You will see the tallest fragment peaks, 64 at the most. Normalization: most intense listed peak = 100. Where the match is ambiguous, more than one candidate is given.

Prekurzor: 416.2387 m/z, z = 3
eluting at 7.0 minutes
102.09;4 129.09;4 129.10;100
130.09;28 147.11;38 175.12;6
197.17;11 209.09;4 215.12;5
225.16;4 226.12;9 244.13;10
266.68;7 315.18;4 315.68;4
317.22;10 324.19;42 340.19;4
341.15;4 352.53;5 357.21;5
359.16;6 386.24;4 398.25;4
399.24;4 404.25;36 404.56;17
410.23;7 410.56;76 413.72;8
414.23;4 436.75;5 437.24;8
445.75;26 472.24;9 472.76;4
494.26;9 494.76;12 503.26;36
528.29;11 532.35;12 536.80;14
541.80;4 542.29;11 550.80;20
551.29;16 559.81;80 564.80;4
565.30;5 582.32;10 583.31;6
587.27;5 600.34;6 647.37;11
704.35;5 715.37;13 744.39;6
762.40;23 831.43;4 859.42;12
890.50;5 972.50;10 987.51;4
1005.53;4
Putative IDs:
1. KLDKDDKSGLK | 0.99
Molecular formula: C53H95N15O19
Monoisotopic mass: 1245.6929 Da
Explained intensity: 82%
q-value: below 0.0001
Peaks accounted for:
y1-18: 129.10
y10^2: 559.81
precursor-17^3: 410.56
y6^2: 324.19
y1: 147.11
y9^2: 503.26
y4: 404.25
y1-17: 130.09
y8^2: 445.75
y7: 762.40
b10^2: 550.80
y10-17^2: 551.29
b6: 715.37
y5: 532.35
y9-17^2: 494.76
b10-17^2: 542.29
y6: 647.37
DK internal: 244.13
y3: 317.22
b5-18: 582.32
b9^2: 494.26
LDKD internal: 472.24
b7-17^2: 413.72
y8-17^2: 437.24
precursor-18^3: 410.23
y5^2: 266.68
DKD internal: 359.16
b5-17: 583.31
y7-18: 744.39
b5: 600.34
y8: 890.50
b3: 357.21
y8-18^2: 436.75
b10-18^2: 541.80
y6-17^2: 315.68
y6-18^2: 315.18
b2-17: 225.16
b3-17: 340.19
y9: 1005.53
y4-18: 386.24
b9: 987.51

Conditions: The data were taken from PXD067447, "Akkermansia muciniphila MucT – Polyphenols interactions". This sample is of Akkermansia muciniphila ATCC BAA-835 origin. Conditions of this sample: strain: MucT (ATCC BAA-835); material: cells; medium: basal medium; treatment: vehicle control; time: 21 h. The proteins had been digested by trypsin. These are HCD spectra acquired on Orbitrap Exploris 480.